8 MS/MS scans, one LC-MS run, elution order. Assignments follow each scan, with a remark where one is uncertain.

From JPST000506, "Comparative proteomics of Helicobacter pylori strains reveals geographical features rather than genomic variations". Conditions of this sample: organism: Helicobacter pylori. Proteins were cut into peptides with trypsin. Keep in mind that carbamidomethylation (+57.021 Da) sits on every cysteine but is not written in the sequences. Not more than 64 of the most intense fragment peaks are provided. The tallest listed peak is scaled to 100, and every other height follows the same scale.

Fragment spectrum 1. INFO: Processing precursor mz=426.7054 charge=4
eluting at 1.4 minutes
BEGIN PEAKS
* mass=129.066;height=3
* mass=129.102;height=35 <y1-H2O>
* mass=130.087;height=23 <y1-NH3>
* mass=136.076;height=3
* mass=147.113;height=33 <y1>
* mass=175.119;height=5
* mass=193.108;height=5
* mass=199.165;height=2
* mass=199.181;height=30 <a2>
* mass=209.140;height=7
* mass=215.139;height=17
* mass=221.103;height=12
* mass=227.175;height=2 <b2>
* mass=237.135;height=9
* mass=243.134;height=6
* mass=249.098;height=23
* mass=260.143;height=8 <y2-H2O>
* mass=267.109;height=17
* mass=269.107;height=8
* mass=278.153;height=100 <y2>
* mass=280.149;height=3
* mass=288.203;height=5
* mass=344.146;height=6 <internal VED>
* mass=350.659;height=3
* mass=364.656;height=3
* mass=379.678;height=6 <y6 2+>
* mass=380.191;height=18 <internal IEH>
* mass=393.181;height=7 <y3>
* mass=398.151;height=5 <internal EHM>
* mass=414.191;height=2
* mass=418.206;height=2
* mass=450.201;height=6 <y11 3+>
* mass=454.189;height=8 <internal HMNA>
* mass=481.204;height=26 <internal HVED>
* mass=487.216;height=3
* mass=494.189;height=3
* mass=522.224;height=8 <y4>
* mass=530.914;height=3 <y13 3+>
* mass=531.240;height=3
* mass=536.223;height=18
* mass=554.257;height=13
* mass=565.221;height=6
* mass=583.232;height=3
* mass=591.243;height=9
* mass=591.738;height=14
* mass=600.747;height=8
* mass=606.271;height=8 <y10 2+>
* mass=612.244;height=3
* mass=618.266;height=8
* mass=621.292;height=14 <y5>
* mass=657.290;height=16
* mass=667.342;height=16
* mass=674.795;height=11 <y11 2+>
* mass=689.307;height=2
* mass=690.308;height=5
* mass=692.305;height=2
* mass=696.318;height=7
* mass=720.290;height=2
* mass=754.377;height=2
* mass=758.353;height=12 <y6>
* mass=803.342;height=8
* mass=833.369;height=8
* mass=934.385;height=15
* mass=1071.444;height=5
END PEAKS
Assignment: IIEHMNAHHVEDMK
Probability correct: 0.99
PTMs: none
Calculated monoisotopic mass: 1702.7919 Da
Matched intensity: 54%
Bonds covered: 10 of 13
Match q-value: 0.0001
Protein: Heme oxygenase HugZ (hugZ, O25087)
Measured neutral mass: 1702.792 Da

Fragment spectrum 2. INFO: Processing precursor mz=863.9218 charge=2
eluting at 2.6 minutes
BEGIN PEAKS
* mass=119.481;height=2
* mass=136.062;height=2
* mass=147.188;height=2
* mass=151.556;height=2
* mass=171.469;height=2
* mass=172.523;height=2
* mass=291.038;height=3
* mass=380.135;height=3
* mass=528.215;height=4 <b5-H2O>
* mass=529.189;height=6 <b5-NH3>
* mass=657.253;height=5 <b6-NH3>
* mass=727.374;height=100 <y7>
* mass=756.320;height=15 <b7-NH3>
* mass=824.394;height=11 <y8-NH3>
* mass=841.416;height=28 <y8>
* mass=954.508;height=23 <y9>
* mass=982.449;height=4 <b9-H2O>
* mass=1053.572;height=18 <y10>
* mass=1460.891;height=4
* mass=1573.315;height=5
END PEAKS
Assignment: QDSNTQVINPPNSGQK
Probability correct: 0.90
PTMs: none
Calculated monoisotopic mass: 1725.8282 Da
Matched intensity: 89%
Bonds covered: 4 of 15
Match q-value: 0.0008
Protein: Vacuolating cytotoxin autotransporter (vacA, Q60FL9)
Measured neutral mass: 1725.829 Da

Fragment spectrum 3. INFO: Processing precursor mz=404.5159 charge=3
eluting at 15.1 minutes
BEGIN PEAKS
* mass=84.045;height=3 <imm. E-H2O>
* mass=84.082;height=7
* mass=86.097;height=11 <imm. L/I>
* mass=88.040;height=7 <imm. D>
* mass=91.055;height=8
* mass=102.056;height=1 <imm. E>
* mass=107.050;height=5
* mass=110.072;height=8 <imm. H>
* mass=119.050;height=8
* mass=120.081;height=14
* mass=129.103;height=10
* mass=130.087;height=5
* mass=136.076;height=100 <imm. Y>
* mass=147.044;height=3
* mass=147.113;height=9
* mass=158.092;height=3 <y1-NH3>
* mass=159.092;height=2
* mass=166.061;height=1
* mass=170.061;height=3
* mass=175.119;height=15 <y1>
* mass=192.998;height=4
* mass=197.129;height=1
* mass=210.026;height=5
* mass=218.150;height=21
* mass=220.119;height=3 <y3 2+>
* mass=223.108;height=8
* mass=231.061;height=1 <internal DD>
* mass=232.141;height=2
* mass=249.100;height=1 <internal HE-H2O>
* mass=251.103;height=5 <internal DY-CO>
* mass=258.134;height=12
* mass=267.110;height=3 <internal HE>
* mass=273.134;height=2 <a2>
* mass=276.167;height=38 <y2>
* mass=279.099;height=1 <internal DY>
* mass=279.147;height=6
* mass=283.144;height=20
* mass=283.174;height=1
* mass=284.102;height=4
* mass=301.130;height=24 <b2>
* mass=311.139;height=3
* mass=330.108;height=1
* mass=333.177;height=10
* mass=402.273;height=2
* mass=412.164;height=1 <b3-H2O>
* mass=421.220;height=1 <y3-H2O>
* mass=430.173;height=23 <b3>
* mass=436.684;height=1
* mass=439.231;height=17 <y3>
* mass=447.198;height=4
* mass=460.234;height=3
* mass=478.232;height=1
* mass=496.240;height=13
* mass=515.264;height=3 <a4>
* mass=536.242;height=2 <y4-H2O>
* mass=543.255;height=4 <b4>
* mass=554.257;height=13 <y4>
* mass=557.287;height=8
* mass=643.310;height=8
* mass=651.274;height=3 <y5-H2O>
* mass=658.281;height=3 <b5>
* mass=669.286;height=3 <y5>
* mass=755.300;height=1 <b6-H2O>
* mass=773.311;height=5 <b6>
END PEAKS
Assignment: YHEIDDYTR
Probability correct: 0.99
PTMs: none
Calculated monoisotopic mass: 1210.5255 Da
Matched intensity: 58%
Bonds covered: 7 of 8
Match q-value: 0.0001
Protein: Cell division protein FtsA (ftsA, A0AAE7TR08)
Measured neutral mass: 1210.526 Da

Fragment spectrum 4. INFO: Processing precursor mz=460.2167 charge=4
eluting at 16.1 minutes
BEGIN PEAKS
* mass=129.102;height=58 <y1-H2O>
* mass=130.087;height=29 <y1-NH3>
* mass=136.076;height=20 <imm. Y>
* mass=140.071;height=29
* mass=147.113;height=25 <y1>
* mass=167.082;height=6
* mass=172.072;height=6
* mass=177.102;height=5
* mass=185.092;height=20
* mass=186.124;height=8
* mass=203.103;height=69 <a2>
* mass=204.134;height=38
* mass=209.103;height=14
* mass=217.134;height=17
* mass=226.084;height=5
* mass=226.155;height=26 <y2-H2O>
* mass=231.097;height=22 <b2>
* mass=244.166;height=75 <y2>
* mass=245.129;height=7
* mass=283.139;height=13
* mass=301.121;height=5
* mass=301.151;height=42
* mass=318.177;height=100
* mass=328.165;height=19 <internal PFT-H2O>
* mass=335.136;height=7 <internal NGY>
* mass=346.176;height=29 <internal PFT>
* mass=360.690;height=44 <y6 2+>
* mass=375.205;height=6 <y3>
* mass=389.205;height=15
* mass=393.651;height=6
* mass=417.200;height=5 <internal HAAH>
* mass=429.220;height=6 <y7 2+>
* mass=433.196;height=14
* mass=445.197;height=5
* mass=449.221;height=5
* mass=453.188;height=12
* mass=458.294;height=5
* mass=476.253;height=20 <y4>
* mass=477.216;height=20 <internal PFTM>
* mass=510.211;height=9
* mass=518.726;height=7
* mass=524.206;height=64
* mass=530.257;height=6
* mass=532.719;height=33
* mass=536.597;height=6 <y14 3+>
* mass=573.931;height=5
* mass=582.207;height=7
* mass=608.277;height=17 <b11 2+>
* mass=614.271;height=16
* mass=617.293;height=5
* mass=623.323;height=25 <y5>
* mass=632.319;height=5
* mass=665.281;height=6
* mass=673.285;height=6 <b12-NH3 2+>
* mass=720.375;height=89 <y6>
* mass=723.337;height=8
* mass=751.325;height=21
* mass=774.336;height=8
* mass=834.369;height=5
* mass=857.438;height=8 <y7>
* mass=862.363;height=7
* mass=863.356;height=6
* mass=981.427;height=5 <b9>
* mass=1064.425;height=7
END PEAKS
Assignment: TENGYHAAHHPFTMPK
Probability correct: 0.99
PTMs: none
Calculated monoisotopic mass: 1836.8366 Da
Matched intensity: 51%
Bonds covered: 8 of 15
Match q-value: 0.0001
Protein: Aspartate--tRNA(Asp/Asn) ligase (aspS, P56459)
Measured neutral mass: 1836.838 Da

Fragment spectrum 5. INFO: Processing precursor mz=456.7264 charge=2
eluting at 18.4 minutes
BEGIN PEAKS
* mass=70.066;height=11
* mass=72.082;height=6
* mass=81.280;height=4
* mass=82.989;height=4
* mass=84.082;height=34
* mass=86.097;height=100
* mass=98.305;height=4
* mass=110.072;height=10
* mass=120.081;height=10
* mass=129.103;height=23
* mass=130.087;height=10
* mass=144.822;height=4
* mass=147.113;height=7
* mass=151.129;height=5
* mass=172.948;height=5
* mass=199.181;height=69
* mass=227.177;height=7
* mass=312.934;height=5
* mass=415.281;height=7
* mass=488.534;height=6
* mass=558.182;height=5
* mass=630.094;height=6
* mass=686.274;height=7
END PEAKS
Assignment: no peptide assigned
Measured neutral mass: 911.438 Da

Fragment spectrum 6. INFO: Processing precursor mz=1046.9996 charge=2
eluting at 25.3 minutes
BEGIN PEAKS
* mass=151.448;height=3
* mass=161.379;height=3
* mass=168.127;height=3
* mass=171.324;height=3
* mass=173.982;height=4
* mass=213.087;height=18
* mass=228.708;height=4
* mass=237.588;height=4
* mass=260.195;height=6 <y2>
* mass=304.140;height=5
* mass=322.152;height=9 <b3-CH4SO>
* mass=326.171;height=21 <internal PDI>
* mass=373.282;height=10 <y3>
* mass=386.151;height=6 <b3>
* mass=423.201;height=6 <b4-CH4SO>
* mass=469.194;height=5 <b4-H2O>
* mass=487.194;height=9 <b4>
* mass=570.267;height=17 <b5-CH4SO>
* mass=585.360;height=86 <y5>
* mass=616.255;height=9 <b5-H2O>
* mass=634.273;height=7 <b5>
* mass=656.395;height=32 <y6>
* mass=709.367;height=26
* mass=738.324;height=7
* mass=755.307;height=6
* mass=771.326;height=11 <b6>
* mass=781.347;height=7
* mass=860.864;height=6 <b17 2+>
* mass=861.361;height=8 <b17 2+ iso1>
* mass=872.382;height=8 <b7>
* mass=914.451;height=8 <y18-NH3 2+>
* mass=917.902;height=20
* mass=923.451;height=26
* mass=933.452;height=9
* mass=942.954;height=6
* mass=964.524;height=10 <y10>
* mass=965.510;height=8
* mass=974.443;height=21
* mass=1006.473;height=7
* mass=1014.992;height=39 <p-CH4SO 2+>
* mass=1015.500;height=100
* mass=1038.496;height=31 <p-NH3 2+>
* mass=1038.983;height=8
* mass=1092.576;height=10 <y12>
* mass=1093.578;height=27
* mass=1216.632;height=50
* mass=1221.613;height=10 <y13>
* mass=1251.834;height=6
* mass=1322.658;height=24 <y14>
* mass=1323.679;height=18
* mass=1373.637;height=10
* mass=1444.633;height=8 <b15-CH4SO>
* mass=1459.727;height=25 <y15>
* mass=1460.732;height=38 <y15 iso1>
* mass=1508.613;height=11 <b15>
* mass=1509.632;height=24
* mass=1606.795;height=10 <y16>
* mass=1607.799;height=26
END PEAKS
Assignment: TM(+15.99)HTFHTEGAGGGHAPDIIK
Probability correct: 0.99
PTMs: oxidation on M2
Calculated monoisotopic mass: 2091.9796 Da
Matched intensity: 51%
Bonds covered: 11 of 19
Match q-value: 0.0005
Protein: Urease subunit beta (ureB, P69996)
Measured neutral mass: 2091.985 Da

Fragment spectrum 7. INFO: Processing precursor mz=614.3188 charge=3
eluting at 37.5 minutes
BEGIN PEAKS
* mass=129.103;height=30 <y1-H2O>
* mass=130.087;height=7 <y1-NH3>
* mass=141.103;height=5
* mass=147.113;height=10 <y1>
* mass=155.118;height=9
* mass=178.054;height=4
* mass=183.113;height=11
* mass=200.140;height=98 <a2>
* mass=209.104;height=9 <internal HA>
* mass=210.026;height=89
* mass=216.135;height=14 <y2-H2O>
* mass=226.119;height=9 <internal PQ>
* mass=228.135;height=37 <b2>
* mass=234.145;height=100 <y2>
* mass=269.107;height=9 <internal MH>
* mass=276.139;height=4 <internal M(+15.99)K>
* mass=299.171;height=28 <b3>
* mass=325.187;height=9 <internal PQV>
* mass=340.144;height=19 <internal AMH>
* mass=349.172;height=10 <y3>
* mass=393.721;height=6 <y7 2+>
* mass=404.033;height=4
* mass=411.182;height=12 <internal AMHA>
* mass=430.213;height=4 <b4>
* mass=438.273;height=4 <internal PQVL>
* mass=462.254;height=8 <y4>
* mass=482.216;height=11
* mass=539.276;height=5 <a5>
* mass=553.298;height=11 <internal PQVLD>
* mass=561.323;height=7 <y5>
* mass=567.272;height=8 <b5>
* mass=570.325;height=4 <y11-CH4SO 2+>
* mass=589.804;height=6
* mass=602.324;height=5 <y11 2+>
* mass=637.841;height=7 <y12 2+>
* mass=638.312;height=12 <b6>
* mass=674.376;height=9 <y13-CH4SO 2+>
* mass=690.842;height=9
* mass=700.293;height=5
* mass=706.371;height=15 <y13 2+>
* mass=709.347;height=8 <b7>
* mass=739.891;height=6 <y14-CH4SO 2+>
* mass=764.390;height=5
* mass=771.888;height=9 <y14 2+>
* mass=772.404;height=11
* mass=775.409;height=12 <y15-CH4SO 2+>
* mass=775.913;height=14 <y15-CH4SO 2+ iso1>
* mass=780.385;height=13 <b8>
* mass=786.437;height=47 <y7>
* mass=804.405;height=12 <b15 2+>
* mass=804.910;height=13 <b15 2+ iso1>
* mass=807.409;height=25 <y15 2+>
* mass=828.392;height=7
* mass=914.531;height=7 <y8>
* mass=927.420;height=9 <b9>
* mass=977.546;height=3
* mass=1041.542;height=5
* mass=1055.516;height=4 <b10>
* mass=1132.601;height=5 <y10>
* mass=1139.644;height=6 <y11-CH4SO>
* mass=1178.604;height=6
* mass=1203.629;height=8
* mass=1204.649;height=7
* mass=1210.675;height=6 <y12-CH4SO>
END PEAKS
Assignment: NIAMHAAAM(+15.99)KPQVLDSK
Probability correct: 0.99
PTMs: oxidation on M9
Calculated monoisotopic mass: 1839.9335 Da
Matched intensity: 77%
Bonds covered: 14 of 16
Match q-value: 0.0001
Protein: Elongation factor Ts (tsf, A0A438ZK45)
Measured neutral mass: 1839.935 Da

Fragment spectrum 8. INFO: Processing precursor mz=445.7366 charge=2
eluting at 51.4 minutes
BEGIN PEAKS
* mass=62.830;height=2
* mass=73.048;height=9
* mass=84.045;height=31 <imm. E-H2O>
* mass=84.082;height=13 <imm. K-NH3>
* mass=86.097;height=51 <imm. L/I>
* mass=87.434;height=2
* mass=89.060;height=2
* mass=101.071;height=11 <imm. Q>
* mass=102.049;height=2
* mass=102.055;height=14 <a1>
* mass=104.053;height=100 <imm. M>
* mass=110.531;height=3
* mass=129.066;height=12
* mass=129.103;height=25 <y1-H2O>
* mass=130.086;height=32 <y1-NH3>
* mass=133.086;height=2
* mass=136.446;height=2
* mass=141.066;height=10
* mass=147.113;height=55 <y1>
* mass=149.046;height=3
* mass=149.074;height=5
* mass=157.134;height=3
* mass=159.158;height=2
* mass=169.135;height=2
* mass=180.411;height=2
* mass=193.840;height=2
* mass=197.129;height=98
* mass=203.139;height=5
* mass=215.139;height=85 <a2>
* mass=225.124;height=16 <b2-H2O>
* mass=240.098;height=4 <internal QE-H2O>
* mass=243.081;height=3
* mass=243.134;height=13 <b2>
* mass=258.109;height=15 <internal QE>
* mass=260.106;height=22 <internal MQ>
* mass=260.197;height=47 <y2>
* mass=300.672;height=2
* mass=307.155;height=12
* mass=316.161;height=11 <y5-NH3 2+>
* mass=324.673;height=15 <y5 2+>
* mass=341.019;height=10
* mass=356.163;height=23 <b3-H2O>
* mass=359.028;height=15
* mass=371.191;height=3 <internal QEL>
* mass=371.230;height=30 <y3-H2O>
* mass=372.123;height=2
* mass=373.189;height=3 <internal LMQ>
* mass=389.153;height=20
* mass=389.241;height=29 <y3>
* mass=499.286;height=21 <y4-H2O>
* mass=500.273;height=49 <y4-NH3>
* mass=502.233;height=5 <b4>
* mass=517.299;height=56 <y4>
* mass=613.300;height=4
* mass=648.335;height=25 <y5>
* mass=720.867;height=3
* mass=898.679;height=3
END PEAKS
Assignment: ELMQELK
Probability correct: 0.80
Alternative assignments: another sequence or form (0.20)
Measured neutral mass: 889.459 Da